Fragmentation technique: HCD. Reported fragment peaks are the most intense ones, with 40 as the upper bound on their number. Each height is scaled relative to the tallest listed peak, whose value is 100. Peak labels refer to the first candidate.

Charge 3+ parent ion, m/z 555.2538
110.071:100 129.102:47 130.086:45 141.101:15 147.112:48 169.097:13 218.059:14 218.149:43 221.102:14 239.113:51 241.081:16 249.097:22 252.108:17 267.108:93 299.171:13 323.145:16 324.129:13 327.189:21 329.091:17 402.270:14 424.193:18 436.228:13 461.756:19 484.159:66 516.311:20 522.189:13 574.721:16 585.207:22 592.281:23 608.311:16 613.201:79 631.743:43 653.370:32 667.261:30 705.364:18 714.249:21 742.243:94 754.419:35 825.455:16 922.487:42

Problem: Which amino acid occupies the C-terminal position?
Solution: Lysine, K.

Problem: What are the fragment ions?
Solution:
  147.112 y1 +K
  218.149 y2 +A
  402.270 y4 +AL
  516.311 y5 +N
  653.370 y6 +H
  327.189 y6^2+
  754.419 y7 +T
  825.455 y8 +A
  461.756 y9^2+ +P
  267.108 b2 +HE
  324.129 b3 +G
  484.159 b4 +C[+57.0215]
  613.201 b5 +E
  742.243 b6 +E
  574.721 b10^2+
  631.743 b11^2+ +N
  667.261 b12^2+ +A
  129.102 y1-H2O
  130.086 y1-NH3
  249.097 b2-H2O
  239.113 a2
  585.207 a5
  714.249 a6
  141.101 int PA-CO
  169.097 int PA
  218.059 int GC[+57.0215]
  252.108 int HN
  299.171 int NAL
  323.145 int HNA
  424.193 int ATHN
  436.228 int HNAL
  592.281 int PATHNA
  110.071 imm H

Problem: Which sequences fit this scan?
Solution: HEGC[+57.0215]EEPATHNALAK
Posterior probability: 99%

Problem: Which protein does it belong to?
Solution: Clathrin heavy chain 1 (CLTC, Q00610), residues 867 to 881.